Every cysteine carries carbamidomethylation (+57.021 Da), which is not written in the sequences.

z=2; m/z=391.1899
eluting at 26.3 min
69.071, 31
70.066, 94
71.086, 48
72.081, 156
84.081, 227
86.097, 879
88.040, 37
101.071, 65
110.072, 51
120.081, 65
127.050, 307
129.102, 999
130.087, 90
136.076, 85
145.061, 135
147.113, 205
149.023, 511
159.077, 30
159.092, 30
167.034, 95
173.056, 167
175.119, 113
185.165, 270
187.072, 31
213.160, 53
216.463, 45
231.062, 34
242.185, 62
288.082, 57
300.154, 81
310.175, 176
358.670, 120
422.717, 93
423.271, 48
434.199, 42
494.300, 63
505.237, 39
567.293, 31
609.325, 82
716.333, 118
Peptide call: GDDALYK
Certainty: 95%
PTMs: none | Chemical formula: C34H52N8O13 | Calculated mass: 780.3654 Da | Mass error: -0.2 ppm | Matched intensity: 56% | Source protein: Extrinsic protein in photosystem II (Esi_0099_0089, D8LUC2) | Taxon: Ectocarpus siliculosus | Observed mass: 780.365 Da | Order not shown by the fragments: G1-D2, A4-L5
Marked peaks:
* 147.113 = y1
* 310.175 = y2
* 494.300 = y4
* 609.325 = y5
* 173.056 = b2
* 288.082 = b3
* 129.102 = y1-H2O
* 130.087 = y1-NH3
* 145.061 = a2
* 300.154 = internal-DAL
* 84.081 = imm. K-NH3
* 86.097 = imm. L/I
* 88.040 = imm. D
* 136.076 = imm. Y

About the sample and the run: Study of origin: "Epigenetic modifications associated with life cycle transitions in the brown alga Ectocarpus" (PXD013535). Sample from Ectocarpus siliculosus. For digestion, trypsin was used. Mass spectrometer Q Exactive HF-X, fragmentation HCD.